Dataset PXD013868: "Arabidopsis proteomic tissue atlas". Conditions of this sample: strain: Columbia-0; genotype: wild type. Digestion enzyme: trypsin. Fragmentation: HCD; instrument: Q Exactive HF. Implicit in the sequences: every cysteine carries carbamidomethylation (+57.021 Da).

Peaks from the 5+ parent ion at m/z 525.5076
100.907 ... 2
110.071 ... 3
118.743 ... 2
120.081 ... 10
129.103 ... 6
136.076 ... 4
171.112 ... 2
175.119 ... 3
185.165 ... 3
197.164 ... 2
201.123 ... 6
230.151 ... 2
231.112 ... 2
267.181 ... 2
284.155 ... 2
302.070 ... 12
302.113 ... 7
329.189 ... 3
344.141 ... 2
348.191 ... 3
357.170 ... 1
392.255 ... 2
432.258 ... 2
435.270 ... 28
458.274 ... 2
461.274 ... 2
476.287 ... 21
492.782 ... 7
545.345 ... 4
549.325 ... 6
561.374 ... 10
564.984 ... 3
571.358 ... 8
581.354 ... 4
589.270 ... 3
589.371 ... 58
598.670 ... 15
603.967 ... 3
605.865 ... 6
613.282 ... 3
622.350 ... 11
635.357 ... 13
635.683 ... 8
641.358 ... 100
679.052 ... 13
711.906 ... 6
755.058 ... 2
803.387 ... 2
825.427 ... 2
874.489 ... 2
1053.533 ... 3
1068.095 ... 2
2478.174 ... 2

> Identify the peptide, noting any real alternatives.
KTVFIIGATNRPDIIDSALLRPGR - 0.99

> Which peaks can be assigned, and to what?
y1 175.119
y8++ 435.270
y9++ 492.782
y10++ 549.325
y11++ 605.865
y13++ 711.906
y15+++ 564.984
y16+++ 598.670
y17+++ 622.350
y18+++ 641.358
y19+++ 679.052
b2 230.151
b4 476.287
b5 589.371
y5-NH3 581.354
b4-H2O 458.274
b5-H2O 571.358
a5 561.374
internal IG 171.112
internal TV 201.123
internal TVF 348.191
internal TVFI 461.274
imm F 120.081

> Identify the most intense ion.
m/z 641.358: y18+++, the last 18 residues (GATNRPDIIDSALLRPGR), charge 3+.

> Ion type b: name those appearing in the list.
b2, b4 and b5.